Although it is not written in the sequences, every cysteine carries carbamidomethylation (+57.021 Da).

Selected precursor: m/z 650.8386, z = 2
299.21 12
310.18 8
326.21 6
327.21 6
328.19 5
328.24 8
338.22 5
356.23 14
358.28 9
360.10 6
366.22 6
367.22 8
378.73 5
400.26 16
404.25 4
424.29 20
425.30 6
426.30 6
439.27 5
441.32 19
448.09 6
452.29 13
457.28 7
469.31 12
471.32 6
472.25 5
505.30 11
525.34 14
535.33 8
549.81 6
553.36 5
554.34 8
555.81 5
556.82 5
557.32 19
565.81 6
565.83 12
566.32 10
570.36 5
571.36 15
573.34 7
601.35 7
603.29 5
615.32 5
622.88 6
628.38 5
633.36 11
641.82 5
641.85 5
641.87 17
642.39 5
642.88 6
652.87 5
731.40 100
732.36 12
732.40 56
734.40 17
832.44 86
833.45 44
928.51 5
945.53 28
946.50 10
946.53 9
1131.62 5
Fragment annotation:
a4 328.24
b4-H2O 338.22
b4 356.23
y6^2 366.22
y3 404.25
a5 441.32
b5-NH3 452.29
b5 469.31
y4 505.30
b6-NH3 553.36
y10^2 565.83
b6 570.36
precursor-H2O^2 641.87
y6 731.40
y6 isotope 732.36
y7 832.44
y7 isotope 833.45
y8-NH3 928.51
y8 945.53
y8 isotope 946.50
Assignment: GIGQITPETQEK, secure, 99%
Elemental formula: C55H93N15O21; Calculated monoisotopic mass: 1299.6670 Da; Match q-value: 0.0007; Source protein: V-type proton ATPase subunit F (VMA7, P39111); Taxon: Saccharomyces cerevisiae; Termini: one end was not made by the enzyme

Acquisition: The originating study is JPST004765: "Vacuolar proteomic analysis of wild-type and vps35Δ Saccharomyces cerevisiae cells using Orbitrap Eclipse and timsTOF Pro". Organism of origin: Saccharomyces cerevisiae. The sample: strain: BY4741; material: isolated vacuoles; genotype: wild type; time: stationary phase. Digestion was done with trypsin. The fragment scans are low resolution (about ±0.5 m/z).